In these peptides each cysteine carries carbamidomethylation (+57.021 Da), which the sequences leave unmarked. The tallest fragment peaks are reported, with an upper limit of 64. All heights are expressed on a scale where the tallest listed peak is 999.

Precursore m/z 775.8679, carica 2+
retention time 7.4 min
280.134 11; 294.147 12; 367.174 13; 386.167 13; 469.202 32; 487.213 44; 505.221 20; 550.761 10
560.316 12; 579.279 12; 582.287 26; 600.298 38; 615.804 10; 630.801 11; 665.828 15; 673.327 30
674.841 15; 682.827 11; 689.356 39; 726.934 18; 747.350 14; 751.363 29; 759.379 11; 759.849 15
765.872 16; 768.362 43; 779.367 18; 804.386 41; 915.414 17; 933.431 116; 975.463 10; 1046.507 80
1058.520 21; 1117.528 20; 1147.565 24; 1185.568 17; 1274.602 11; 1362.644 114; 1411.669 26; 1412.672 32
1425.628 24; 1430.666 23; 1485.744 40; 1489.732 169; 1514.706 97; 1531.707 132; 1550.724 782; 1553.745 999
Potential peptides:
1. STNTTIEDEDAKAR | 0.99
Modifications: none
Share of listed intensity explained: 42%
Cleavages seen: 7 of 13
From protein: Calcium/calmodulin-dependent protein kinase type II subunit beta (Camk2b, P28652)
Protein positions: 397-410
Organism: Mus musculus
Observed mass: 1549.721 Da
Specificity: one end was not made by the enzyme
Residues the ladder does not order: S1-T2, N3-T4, D10-R14
Ions assigned: 386.167 (b4-H2O) | 487.213 (b5-H2O) | 505.221 (b5) | 560.316 (y5) | 600.298 (b6-H2O) | 615.804 (y11-H2O²⁺) | 673.327 (y12-NH3²⁺) | 689.356 (y6) | 747.350 (b7) | 804.386 (y7) | 915.414 (y8-H2O) | 933.431 (y8) | 1046.507 (y9) | 1147.565 (y10) | 1362.644 (y12) | 1550.724 (precursor)

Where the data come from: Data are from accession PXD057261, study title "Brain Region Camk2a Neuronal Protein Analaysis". The sample was obtained from Mus musculus. Brain tissue sonicated in urea/SDS lysis buffer, lipid and nucleic acid removal, pre-clearing, enrichment of azide-labelled proteins on DBCO agarose beads, digestion, desalting; nanoElute C18 25 cm, 32 min gradient, timsTOF Pro DDA-PASEF. Sample details: extract: BONCAT-labelled protein enrichment (DBCO beads). Enzyme used for proteolysis: trypsin. MS used: timsTOF Pro.